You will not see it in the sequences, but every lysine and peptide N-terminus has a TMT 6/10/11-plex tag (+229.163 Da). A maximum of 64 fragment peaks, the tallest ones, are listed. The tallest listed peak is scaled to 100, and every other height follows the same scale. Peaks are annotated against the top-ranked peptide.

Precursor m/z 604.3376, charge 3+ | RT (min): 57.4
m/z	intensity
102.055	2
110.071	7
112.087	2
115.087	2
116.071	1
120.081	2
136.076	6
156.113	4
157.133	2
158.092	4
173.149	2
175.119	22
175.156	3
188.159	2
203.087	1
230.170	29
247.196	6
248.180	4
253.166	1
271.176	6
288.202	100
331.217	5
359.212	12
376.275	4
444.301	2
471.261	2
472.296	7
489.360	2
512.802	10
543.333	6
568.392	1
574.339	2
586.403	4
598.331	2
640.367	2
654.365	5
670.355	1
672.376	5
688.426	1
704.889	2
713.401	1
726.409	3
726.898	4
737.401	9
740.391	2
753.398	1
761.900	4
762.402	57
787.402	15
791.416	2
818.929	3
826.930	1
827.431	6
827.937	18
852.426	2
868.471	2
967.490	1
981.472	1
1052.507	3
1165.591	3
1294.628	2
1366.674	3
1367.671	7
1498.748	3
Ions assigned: 288.202: y2, 762.402: b9^2, 230.170: cleaved tag, 175.119: y1, 787.402: b5, 359.212: b1, 512.802: y6^2, 737.401: int DYKT, 472.296: b2, 271.176: y2-NH3, 136.076: immonium Y, 543.333: b3, 331.217: a1, 654.365: b7^2, 672.376: b4, 158.092: y1-NH3, 726.898: y10^2, 704.889: b8^2, 444.301: a2, 112.087: immonium R-NH3, 598.331: p-H2O^3, 102.055: immonium E, 574.339: int KTD, 753.398: b9-H2O^2, 670.355: y9^2
ID: EIAQ(deam)DYKTDLR - 99%
Modifications: deamidation on Q4 | Chemical formula: C74[13C]8H133N17[15N]2O26 | Monoisotopic mass: 1809.9878 Da | Error: +1.7 ppm | Explained intensity: 73% | Backbone bonds with an ion: 9 of 10 | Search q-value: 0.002 | Source protein: Histone H3 (A0A3Q0PQB6) | Position in protein: 74-84 | Taxon: Plasmodium falciparum | Order taken from the database: Y6-K7

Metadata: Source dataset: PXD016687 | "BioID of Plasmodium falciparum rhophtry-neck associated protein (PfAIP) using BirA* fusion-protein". The sample was prepared from Plasmodium falciparum. Recorded for this sample: material: schizont-infected erythrocytes; genotype: PfAIP-2xFKBP-GFP with mCherry-FRB-BirA* ligase; extract: streptavidin enrichment of biotinylated proteins; method: TMT labelling, nanoLC-MS/MS Q Exactive Plus, positive DDA; mixed samples: rapalog-treated and untreated. Proteolysis: trypsin.